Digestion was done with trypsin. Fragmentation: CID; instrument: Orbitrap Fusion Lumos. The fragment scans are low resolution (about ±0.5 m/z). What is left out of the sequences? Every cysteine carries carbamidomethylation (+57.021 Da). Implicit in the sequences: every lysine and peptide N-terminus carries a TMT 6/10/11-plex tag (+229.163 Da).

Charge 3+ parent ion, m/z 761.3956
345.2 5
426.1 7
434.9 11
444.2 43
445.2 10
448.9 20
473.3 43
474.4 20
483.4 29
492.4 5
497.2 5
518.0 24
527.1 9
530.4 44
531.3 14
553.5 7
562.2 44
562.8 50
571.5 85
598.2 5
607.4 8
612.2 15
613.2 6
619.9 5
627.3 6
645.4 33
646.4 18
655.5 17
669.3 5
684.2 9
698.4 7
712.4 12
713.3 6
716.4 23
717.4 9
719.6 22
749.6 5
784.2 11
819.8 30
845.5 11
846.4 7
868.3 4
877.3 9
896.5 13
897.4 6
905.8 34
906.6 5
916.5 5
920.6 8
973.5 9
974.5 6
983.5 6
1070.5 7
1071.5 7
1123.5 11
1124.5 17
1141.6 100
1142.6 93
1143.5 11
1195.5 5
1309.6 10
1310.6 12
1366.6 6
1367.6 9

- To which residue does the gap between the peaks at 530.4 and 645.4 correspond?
  Measured gap 115.0 versus residue mass 115.0: a match to aspartate (D).

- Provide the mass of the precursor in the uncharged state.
  A neutral mass of 2281.165 Da follows from (m/z − 1.00728) × 3.

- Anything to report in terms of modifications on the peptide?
  Negative.

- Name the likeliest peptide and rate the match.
  DVPGGGPSSSAPAGAEADGPK
Match confidence: 0.99

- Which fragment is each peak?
  - 345.2: b1
- 444.2: b2
- 445.2: b2 isotope
- 448.9: b8 2+
- 473.3: y2
- 530.4: y3
- 531.3: y3 isotope
- 571.5: y10 2+ or b11 2+
- 619.9: b12 2+
- 645.4: y4
- 646.4: y4 isotope
- 655.5: b13 2+
- 698.4: y5-H2O
- 712.4: b6
- 713.3: b6 isotope
- 716.4: y5
- 717.4: y5 isotope
- 719.6: b15 2+
- 784.2: b16 2+
- 819.8: b17 2+
- 845.5: y6
- 846.4: y6 isotope
- 877.3: b18 2+
- 896.5: b8 or b19-H2O 2+
- 905.8: b19 2+
- 916.5: y7
- 973.5: y8
- 974.5: y8 isotope
- 983.5: b9
- 1070.5: b10
- 1123.5: b11-H2O or y10-H2O
- 1124.5: y10-NH3
- 1141.6: y10 or b11
- 1309.6: b13
- 1366.6: b14

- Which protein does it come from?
  MICAL-like protein 1 (MICALL1, Q8N3F8), residues 251 to 271.

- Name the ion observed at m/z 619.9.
  m/z 619.9, ion b12 2+, the first 12 residues (DVPGGGPSSSAP), charge 2+.